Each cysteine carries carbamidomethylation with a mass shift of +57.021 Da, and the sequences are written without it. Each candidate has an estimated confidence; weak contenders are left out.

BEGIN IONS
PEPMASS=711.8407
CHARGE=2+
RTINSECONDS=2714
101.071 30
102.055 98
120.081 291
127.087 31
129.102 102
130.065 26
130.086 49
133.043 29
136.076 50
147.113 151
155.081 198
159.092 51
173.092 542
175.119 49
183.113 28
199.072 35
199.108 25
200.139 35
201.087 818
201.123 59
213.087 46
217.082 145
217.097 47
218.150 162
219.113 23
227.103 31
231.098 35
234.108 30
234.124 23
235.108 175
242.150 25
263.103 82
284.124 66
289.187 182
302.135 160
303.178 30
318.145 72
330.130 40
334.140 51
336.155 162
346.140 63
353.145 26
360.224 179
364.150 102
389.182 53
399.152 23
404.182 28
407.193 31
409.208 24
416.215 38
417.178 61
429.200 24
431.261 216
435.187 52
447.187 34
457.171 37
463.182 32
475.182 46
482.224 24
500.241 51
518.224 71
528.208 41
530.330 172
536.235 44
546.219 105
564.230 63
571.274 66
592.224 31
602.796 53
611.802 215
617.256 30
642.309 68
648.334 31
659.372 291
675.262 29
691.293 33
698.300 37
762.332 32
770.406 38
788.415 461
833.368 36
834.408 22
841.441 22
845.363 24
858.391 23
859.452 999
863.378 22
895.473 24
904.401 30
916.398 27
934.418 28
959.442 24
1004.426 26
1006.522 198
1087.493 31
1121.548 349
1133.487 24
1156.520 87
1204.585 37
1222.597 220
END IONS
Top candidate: AETN(deam)FAEEVAAAAK - confident
Molecular formula: C61H95N15O24
Calculated monoisotopic mass: 1421.6674 Da
Precursor mass error: -0.4 ppm
Matched intensity: 77%
Backbone bonds with an ion: 12 of 13
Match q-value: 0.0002
Protein: Elongation factor Ts (tsf, P74070)
Position in protein: 204-217
Observed mass: 1421.667 Da
Stretches of unproven order: A1-E2
Identified fragments:
- 147.113: y1
- 218.150: y2
- 289.187: y3
- 360.224: y4
- 431.261: y5
- 530.330: y6
- 659.372: y7
- 788.415: y8
- 859.452: y9
- 1006.522: y10
- 1121.548: y11
- 1222.597: y12
- 611.802: y12^2+
- 201.087: b2
- 302.135: b3
- 564.230: b5
- 129.102: y1-H2O
- 130.086: y1-NH3
- 200.139: y2-H2O
- 201.123: y2-NH3
- 770.406: y8-H2O
- 841.441: y9-H2O
- 1204.585: y12-H2O
- 602.796: y12-H2O^2+
- 284.124: b3-H2O
- 399.152: b4-H2O
- 546.219: b5-H2O
- 617.256: b6-H2O
- 173.092: a2
- 536.235: a5
- 199.072: internal TN(deam)-H2O
- 213.087: internal ET-H2O
- 217.082: internal TN(deam)
- 219.113: internal FA
- 231.098: internal ET
- 235.108: internal N(deam)F-CO
- 242.150: internal VAA
- 263.103: internal N(deam)F
- 330.130: internal AEE
- 334.140: internal N(deam)FA
- 346.140: internal TN(deam)F-H2O
- 364.150: internal TN(deam)F
- 429.200: internal AEEV
- 435.187: internal TN(deam)FA
- 463.182: internal N(deam)FAE
- 102.055: imm. E
- 120.081: imm. F

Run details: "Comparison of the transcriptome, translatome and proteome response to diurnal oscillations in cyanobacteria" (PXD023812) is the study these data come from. The material is from Synechocystis sp. PCC 6803 substr. GT-I. Recorded for this sample: strain: PCC 6803 substrain GT-I; material: cells; medium: BG-11; setting: turbidostat photobioreactor, artificial day-night light regime, 7% CO2. Digestion was done with trypsin. Setup: Q Exactive HF, HCD.